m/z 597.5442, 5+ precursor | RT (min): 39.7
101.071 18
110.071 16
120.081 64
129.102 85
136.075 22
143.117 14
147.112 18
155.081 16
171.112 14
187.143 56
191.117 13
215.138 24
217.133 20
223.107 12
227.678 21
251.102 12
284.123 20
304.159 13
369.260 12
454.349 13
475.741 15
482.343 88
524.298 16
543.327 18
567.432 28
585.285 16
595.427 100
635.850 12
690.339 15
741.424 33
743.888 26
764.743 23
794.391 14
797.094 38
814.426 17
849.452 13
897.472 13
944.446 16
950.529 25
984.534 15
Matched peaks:
mz,ion
147.112,y1
585.285,y5
814.426,y7
984.534,y9
635.850,y12++
743.888,y14++
897.472,y17++
764.743,y22+++
797.094,y23+++
369.260,b3
482.343,b4
595.427,b5
129.102,y1-H2O
120.081,b2-NH3++
454.349,a4
567.432,a5
143.117,internal AV-CO
155.081,internal PG
171.112,internal AV
284.123,internal PGE
110.071,imm. H
136.075,imm. Y
Suggested sequence: VRLLLPGELAKHAVSEGTKAVTKYTSSK, fairly high
Modified residues: none; Calculated mass: 2982.6866 Da; Mass error: -0.7 ppm; Intensity explained: 65%; Bond coverage: 11 of 27; Precursor neutral mass: 2982.685 Da

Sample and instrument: The sample under study is from Homo sapiens. Experimental condition: run type: fraction series; strain: MHCC97H; material: cells; health: hepatocellular carcinoma; method: Q Exactive, data-dependent LC-MS/MS. Tandem mass spectra were obtained by HCD.